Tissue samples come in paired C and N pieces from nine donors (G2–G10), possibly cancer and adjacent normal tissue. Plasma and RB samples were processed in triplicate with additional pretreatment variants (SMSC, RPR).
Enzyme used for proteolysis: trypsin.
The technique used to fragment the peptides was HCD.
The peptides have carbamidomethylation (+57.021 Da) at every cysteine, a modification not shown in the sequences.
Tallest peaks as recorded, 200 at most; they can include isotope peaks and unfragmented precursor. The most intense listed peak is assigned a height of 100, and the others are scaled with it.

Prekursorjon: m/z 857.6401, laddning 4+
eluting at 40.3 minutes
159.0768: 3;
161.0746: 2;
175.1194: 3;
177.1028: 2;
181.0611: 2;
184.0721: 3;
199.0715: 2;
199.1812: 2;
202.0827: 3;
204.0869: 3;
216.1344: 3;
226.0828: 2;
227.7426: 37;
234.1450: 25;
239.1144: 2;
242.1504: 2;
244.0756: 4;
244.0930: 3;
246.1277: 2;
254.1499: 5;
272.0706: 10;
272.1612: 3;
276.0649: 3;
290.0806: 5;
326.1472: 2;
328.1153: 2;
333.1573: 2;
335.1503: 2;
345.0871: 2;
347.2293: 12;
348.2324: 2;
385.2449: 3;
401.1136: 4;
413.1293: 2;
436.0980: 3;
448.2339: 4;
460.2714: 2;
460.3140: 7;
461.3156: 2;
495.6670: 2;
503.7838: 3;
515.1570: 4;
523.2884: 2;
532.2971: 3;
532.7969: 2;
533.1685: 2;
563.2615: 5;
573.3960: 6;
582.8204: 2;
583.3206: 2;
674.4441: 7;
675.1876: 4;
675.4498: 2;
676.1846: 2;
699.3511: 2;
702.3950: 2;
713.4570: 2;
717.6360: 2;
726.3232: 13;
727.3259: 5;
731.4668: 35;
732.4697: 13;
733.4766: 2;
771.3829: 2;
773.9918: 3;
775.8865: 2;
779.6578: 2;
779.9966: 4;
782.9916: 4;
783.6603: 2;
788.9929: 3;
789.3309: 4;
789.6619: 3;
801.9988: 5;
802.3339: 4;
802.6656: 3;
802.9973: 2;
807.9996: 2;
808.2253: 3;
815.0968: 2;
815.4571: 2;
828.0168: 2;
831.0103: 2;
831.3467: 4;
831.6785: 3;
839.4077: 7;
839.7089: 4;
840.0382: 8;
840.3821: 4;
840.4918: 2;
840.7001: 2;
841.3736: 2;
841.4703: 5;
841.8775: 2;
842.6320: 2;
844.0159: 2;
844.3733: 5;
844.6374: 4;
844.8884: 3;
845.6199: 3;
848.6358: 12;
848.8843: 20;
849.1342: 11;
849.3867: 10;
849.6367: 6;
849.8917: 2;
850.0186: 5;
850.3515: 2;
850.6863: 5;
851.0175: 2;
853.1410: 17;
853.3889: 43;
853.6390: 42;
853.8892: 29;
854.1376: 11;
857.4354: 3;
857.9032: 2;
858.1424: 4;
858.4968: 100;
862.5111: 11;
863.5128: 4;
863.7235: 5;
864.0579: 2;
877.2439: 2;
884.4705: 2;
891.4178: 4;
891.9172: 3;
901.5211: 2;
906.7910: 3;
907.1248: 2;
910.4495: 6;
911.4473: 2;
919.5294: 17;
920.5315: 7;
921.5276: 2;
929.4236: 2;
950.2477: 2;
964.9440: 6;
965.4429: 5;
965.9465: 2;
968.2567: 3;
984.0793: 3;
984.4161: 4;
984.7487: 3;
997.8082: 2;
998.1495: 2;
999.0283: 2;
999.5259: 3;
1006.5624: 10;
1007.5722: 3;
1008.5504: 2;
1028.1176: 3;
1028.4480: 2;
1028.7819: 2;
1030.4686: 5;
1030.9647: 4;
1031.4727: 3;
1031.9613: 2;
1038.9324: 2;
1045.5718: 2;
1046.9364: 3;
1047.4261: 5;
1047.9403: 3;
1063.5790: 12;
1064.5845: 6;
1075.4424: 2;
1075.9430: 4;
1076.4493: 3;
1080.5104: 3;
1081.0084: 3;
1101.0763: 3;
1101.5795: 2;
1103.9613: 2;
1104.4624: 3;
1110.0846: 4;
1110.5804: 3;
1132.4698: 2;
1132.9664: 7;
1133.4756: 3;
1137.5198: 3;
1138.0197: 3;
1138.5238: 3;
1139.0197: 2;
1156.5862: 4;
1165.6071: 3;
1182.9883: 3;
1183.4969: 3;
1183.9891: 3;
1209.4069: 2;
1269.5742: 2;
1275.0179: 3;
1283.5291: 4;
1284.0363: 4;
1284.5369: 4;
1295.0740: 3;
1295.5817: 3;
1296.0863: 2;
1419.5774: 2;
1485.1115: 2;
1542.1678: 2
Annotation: 853.3889 -> precursor-17^4+ | 853.6390 -> precursor-17^4+ 13C | 731.4668 -> y7 | 853.8892 -> precursor-17^4+ 13C2 | 234.1450 -> y2 | 853.1410 -> precursor-18^4+ | 919.5294 -> y9 | 732.4697 -> y7 13C | 347.2293 -> y3 | 1063.5790 -> y11 | 862.5111 -> y8 | 854.1376 -> precursor-17^4+ 13C3 | 272.0706 -> b2-18 | 1006.5624 -> y10 | 920.5315 -> y9 13C | 674.4441 -> y6 | 460.3140 -> y4 | 1064.5845 -> y11 13C | 573.3960 -> y5 | 290.0806 -> b2 | 254.1499 -> int GTL-18 | 675.1876 -> b5-18 | 1284.0363 -> b24^2+ 13C | 863.5128 -> y8 13C | 1075.9430 -> b18^2+ 13C | 1283.5291 -> b24^2+ | 401.1136 -> b3-18 | 1110.0846 -> y23^2+ | 1284.5369 -> b24^2+ 13C2 | 515.1570 -> b4-18 | 385.2449 -> int GTLL | 1104.4624 -> b19^2+ 13C | 216.1344 -> y2-18 | 1046.9364 -> b17^2+ | 503.7838 -> y10^2+ | 808.2253 -> b6 | 159.0768 -> int GT | 1101.0763 -> y23-18^2+ | 1076.4493 -> b18^2+ 13C2 | 532.2971 -> y11^2+ | 272.1612 -> int GTL | 968.2567 -> b7 | 1165.6071 -> y24-17^2+ | 1183.4969 -> b21^2+ 13C | 184.0721 -> int GSG-18 | 1007.5722 -> y10 13C | 202.0827 -> int GSG | 436.0980 -> int CDC | 1182.9883 -> b21^2+ | 244.0930 -> int EN | 1275.0179 -> b24-17^2+ | 276.0649 -> int CD | 1110.5804 -> y23^2+ 13C | 1183.9891 -> b21^2+ 13C2 | 999.5259 -> y21-17^2+ | 239.1144 -> int TH | 461.3156 -> y4 13C | 1075.4424 -> b18^2+ | 1101.5795 -> y23-18^2+ 13C | 242.1504 -> int LQ | 733.4766 -> y7 13C2 | 226.0828 -> int EN-18 | 582.8204 -> y12^2+ | 676.1846 -> b5-18 13C | 950.2477 -> b7-18 | 675.4498 -> y6 13C | 333.1573 -> int QGF | 460.2714 -> y9^2+ | 1209.4069 -> b9 | 901.5211 -> y9-18 | 713.4570 -> y7-18 | 1419.5774 -> b27-17^2+ | 533.1685 -> b4 | 532.7969 -> y11^2+ 13C | 1132.4698 -> b20^2+ | 583.3206 -> y12^2+ 13C | 326.1472 -> int THS | 1045.5718 -> y11-18 | 921.5276 -> y9 13C2 | 999.0283 -> y21-18^2+ | 1103.9613 -> b19^2+ | 523.2884 -> y11-18^2+ | 348.2324 -> y3 13C
ID: ECENCDCLQGFQLTHSLGGGTGSGMGTLLISK
Conf.: very strong
Modifications: only the fixed ones | Chemical formula: C140H227N41O51S4 | Theoretical neutral mass: 3426.5312 Da | Bonds covered: 19 of 31 | Stretches of unproven order: E1-C2, E3-N4, C5-D6, L8-Q9, G10-L17, S31-K32